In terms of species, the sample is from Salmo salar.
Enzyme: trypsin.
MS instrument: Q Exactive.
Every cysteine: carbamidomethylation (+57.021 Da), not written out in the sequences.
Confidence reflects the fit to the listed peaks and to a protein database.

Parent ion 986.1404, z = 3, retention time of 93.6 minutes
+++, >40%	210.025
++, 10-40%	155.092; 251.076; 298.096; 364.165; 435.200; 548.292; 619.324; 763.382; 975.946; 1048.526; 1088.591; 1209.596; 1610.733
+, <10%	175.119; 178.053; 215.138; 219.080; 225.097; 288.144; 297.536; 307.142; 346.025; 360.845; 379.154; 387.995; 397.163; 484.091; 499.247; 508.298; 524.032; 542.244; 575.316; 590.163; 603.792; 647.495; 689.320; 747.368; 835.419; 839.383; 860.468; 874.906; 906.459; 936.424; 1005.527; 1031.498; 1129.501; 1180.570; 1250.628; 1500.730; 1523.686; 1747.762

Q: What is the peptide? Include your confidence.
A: HCVSLGANLASVHSSADDQFLQAIAGCK
Est. probability: 0.99
Alternatives: none

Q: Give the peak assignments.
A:
298.096,b2+
307.142,y2+
364.165,y3+
379.154,b3-H2O+
397.163,b3+
435.200,y4+
548.292,y5+
619.324,y6+
747.368,y7+
839.383,b8+
860.468,y8+
1180.570,y23++
1209.596,b12+
1250.628,y11+
1523.686,y14+
1610.733,y15+

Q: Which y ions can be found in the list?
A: y2, y3, y4, y5, y6, y7, y8, y11, y14, y15 and y23.

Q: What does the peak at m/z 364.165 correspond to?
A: The identity of the m/z 364.165 peak is y3+: the last 3 residues (GCK), charge 1+.

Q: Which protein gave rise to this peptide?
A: Lactose-binding lectin l-2 (AJL2, Q800Z5), residues 65 to 92.